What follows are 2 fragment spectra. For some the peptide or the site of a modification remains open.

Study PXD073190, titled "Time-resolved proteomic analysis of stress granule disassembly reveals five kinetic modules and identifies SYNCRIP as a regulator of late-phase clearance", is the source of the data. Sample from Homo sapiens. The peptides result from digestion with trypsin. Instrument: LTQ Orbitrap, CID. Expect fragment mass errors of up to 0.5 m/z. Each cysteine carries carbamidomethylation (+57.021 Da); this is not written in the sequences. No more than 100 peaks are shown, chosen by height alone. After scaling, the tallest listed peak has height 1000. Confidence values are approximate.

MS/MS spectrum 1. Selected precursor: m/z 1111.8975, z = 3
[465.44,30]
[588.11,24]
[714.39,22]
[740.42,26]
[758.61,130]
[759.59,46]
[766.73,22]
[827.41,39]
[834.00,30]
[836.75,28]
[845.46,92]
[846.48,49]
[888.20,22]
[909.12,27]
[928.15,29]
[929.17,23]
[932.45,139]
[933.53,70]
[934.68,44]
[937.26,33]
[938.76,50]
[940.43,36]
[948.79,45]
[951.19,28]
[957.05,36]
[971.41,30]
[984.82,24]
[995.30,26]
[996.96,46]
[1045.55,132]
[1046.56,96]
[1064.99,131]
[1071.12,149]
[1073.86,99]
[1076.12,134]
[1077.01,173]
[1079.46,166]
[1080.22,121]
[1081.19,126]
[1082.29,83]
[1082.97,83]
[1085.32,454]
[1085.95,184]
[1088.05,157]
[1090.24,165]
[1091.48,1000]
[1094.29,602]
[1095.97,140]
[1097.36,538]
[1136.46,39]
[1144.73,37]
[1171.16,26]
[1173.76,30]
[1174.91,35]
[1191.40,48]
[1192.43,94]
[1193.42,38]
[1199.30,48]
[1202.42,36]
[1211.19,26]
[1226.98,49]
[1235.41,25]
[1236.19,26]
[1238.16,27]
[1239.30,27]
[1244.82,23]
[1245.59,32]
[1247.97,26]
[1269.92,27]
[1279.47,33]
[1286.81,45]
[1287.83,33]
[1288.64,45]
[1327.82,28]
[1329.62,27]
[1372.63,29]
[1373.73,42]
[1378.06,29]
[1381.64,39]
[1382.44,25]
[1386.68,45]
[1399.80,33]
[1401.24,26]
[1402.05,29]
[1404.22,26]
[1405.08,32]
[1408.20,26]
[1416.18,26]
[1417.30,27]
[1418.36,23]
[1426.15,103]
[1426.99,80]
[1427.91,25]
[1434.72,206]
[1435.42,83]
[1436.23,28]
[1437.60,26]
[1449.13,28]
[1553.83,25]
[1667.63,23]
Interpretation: no reliable match

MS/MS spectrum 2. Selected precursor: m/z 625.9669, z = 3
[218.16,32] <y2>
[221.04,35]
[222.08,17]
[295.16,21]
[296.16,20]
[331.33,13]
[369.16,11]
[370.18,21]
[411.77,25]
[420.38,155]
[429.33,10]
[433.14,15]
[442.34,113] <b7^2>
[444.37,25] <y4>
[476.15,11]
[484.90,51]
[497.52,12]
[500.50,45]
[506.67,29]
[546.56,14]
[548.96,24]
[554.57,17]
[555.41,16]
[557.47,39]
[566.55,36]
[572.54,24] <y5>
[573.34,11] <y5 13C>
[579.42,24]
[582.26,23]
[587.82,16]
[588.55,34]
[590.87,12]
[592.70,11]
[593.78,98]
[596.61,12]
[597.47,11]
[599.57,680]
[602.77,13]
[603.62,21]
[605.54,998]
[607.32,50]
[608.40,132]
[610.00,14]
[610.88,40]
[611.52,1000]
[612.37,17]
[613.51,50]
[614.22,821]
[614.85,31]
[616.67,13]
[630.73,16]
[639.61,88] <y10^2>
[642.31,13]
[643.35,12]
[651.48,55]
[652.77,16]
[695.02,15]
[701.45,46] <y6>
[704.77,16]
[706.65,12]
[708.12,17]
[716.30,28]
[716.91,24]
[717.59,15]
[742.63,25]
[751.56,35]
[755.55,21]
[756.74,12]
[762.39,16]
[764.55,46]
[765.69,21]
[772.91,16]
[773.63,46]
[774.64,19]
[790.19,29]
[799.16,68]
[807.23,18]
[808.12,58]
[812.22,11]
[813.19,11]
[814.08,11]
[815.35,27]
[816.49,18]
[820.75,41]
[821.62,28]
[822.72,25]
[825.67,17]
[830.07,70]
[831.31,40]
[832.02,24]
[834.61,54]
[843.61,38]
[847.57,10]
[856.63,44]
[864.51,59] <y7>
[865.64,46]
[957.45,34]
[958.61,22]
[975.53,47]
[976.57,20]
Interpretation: TLNDMRQEYEQLIAK plus an aluminium ion in place of three protons (+23.958 Da), site not determined (highly likely)
From protein: Keratin, type I cytoskeletal 9 (KRT9, P35527)